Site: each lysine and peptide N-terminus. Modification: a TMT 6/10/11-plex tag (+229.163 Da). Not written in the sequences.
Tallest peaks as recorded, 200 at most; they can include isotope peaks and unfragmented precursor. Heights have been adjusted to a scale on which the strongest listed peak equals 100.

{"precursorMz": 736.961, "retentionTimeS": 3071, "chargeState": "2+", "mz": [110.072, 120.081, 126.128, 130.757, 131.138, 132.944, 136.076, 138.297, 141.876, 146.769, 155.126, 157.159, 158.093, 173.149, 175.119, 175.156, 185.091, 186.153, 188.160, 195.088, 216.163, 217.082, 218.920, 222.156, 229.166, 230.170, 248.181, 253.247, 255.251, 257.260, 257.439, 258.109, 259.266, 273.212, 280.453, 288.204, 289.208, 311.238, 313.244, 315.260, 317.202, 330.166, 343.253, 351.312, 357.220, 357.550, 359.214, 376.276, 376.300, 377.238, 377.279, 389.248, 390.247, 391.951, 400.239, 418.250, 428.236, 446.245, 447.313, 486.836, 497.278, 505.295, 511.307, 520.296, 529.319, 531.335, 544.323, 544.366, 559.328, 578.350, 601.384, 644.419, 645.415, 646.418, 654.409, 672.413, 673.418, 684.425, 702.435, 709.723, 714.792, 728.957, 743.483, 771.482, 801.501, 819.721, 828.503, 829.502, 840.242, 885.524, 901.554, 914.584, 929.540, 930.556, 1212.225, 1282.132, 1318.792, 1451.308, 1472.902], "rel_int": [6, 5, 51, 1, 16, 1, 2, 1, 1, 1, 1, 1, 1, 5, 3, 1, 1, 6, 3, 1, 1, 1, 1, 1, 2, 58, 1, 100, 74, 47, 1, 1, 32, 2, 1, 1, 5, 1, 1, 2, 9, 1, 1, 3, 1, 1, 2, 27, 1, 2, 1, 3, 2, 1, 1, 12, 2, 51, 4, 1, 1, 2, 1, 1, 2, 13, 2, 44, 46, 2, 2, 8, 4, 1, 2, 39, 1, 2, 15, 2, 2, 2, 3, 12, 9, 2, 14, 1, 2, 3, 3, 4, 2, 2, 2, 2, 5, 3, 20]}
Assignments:
* 376.276 = y1 +K
* 447.313 = y2 +A
* 544.366 = y3 +P
* 702.435 = y5 +GT
* 801.501 = y6 +V
* 914.584 = y7 +L
* 317.202 = b1 +S
* 446.245 = b2 +E
* 559.328 = b3 +L
* 672.413 = b4 +L
* 771.482 = b5 +V
* 828.503 = b6 +G
* 684.425 = y5-H2O
* 428.236 = b2-H2O
* 289.208 = a1
* 418.250 = a2
* 531.335 = a3
* 644.419 = a4
* 743.483 = a5
* 1472.902 = prec
* 230.170 = cleaved tag
* 126.128 = reporter ion
* 131.138 = reporter ion
* 377.279 = y1 iso1
* 673.418 = b4 iso1
* 829.502 = b6 iso1
Proposed peptide: SELLVGTPAK (prob. 99%)
Modified residues: only the fixed ones; Molecular formula: C61[13C]8H119N13[15N]2O19; Calculated monoisotopic mass: 1471.9016 Da; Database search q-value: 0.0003

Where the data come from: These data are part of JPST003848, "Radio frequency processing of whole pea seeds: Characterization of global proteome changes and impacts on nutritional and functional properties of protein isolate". The sample was obtained from Lathyrus oleraceus subsp. oleraceus. Protein isolate from pea seeds, TMT labelling, fractionation into 8 fractions per plex, LC-MS/MS on Q Exactive. Recorded for this sample: material: seed protein isolate. Digestion protease: trypsin. These spectra were measured on Q Exactive.